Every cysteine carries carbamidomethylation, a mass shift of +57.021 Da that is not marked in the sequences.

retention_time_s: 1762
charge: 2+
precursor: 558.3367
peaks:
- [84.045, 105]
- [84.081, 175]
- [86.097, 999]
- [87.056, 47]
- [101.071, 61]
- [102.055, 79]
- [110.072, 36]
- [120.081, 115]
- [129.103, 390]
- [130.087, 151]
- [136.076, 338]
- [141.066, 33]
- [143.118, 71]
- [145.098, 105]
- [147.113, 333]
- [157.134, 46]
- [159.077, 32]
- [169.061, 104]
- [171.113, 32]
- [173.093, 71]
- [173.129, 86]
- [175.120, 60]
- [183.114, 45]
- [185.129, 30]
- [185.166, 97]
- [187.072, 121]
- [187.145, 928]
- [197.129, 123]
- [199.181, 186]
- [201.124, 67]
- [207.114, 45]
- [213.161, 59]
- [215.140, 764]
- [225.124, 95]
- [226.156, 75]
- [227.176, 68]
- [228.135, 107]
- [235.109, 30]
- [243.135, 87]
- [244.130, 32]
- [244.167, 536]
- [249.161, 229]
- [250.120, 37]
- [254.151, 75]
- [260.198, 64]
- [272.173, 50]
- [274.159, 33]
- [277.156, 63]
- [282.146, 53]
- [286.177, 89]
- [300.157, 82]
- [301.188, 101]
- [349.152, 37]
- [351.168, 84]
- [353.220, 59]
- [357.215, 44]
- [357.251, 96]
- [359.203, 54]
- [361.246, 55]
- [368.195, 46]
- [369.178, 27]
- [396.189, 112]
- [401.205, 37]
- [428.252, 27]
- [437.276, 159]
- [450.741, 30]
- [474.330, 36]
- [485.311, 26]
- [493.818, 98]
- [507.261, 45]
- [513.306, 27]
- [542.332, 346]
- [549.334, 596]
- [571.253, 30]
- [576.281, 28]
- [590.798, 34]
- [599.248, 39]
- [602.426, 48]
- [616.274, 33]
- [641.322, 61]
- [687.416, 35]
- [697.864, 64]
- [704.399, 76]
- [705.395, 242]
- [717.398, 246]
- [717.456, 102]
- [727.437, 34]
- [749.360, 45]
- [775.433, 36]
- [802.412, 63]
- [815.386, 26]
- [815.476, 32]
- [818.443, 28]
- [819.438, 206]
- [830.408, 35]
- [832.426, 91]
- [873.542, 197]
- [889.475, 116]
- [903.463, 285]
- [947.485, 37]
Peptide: ELGVDKITLK
Certainty: confident, 99%
Other possibilities: none
Modifications: none
Monoisotopic mass: 1114.6598 Da
Precursor mass error: -0.8 ppm
Intensity explained: 39%
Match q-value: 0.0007
Order not shown by the fragments: none
Assignments: imm(L/I) 86.097; a2 215.140; precursor-H2O++ 549.334; y1-H2O 129.103; y1 147.113; y8 873.542; imm(K-NH3) 84.081; y8++ 437.276; y1-NH3 130.087; imm(E-H2O) 84.045; y6 717.456; y9++ 493.818; b2-H2O 225.124; b2 243.135; b3 300.157; a1 102.055; y2 260.198; y3 361.246; b3-H2O 282.146; y5 602.426; internal DKI 357.215; y4 474.330

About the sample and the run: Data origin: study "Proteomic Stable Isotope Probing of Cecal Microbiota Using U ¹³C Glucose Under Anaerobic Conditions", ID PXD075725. Proteins extracted from anaerobic cultures, FASP trypsin digestion (30 kDa filters), desalted; 1 µg peptides on XSelect CSH C18 nanoLC, 90 min gradient, Orbitrap Fusion DDA, HCD MS2 at 30,000 resolution, 5 m/z isolation window. Sample conditions: organism: mouse cecal microbiota; treatment: 100% U-13C glucose labelling; medium: deoxygenated M9 medium with 0.3 g/L sodium thioglycolate; setting: anaerobic incubation. Proteins were digested with trypsin. MS instrument: Orbitrap Fusion Lumos | fragmentation: HCD.